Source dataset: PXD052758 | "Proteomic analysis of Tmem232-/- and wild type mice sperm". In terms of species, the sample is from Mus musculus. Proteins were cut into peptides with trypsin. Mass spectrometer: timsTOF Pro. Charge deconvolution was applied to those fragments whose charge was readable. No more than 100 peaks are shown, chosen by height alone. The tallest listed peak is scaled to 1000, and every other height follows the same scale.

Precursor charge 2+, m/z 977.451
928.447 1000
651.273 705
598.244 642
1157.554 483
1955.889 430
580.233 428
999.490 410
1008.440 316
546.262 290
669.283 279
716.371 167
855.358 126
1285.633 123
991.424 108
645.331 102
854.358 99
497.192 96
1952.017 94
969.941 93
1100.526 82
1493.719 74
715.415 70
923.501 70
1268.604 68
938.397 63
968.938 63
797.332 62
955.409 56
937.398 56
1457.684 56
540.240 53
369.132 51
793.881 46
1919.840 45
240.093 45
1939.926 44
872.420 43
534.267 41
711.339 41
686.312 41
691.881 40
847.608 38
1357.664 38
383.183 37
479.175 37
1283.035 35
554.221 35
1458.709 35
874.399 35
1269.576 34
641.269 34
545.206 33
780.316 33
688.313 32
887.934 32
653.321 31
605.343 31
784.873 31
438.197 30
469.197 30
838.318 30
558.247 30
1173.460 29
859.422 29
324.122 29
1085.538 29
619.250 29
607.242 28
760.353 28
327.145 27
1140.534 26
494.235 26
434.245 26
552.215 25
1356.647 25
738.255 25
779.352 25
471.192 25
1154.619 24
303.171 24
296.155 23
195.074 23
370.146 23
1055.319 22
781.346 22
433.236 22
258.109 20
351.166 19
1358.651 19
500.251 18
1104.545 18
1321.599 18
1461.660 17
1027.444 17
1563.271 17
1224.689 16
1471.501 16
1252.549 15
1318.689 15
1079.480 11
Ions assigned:
303.171 y2 +QR
546.262 y4 +DQ
645.331 y5 +V
716.371 y6 +A
928.447 y8 +PD
999.490 y9 +A
500.251 y9^2+
1100.526 y10 +T
1157.554 y11 +G
1285.633 y12 +Q
1356.647 y13 +A
1457.684 y14 +T
240.093 b2 +[Gln->pyro-Glu]-QQ
497.192 b4 +EQ
598.244 b5 +T
669.283 b6 +A
797.332 b7 +Q
854.358 b8 +G
955.409 b9 +T
1140.534 y11-17
1268.604 y12-17
784.873 y15-17^2+
580.233 b5-18
651.273 b6-18
780.316 b7-17
937.398 b9-18
938.397 b9-17
1008.440 b10-18
968.938 precursor-17^2+
258.109 int(QE)
What it could be:
1. [Gln->pyro-Glu]-QQEQTAQGTAPDAVDQQR [almost certain]
Elemental formula: C78H124N26O33
Matched intensity: 67%
Bonds covered: 12 of 17
Protein match: Lipopolysaccharide-responsive and beige-like anchor protein (Lrba, Q9ESE1)
Position in protein: 1276-1293
Organism: Mus musculus
Measured neutral mass: 1952.887 Da
Residues the ladder does not order: Q1-Q2, E3-Q4, P11-D12, D15-Q16, Q17-R18